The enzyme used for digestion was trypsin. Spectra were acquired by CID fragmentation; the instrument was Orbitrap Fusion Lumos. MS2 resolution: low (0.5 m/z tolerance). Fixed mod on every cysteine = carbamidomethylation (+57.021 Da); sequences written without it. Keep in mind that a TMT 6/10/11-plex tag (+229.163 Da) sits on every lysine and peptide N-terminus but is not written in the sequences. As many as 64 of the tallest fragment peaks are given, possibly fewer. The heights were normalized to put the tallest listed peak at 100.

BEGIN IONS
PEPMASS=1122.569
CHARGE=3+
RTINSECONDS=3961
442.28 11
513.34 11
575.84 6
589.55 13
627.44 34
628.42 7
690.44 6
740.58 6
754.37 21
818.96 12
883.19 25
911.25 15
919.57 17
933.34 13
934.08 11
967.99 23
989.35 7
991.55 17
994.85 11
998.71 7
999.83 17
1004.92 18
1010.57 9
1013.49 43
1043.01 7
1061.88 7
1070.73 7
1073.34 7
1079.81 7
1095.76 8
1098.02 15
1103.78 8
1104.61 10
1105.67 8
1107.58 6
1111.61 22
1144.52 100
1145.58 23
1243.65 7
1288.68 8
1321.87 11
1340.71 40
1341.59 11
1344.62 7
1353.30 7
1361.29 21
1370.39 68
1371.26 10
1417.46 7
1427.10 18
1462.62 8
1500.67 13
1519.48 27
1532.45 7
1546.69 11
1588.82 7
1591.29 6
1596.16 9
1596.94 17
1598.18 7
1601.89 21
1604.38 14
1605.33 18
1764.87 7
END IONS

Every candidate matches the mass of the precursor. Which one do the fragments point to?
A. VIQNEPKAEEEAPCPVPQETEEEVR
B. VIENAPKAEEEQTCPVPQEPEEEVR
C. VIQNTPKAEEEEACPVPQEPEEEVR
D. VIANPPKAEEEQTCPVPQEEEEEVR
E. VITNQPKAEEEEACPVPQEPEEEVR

D, peptide VIANPPKAEEEQTCPVPQEEEEEVR. Number of matched b and y ions: 9 for A, 9 for B, 8 for C, 29 for D and 7 for E.

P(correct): 99%
Fragment ions: 442.28 b2; 513.34 b3; 627.44 b4; 628.42 b4+i; 754.37 b10²⁺; 818.96 b11²⁺; 883.19 b12²⁺; 919.57 y7; 994.85 y16²⁺; 1013.49 b14²⁺ or y24³⁺; 1111.61 b16²⁺; 1144.52 y9; 1145.58 y9+i; 1243.65 y10; 1288.68 b19²⁺; 1321.87 y20²⁺; 1340.71 y11; 1341.59 y11+i; 1353.30 b20²⁺; 1361.29 y21-H2O²⁺; 1370.39 y21²⁺; 1427.10 y22²⁺; 1462.62 y23²⁺; 1500.67 y12; 1519.48 y24²⁺; 1546.69 b23²⁺; 1596.16 b24²⁺; 1601.89 y13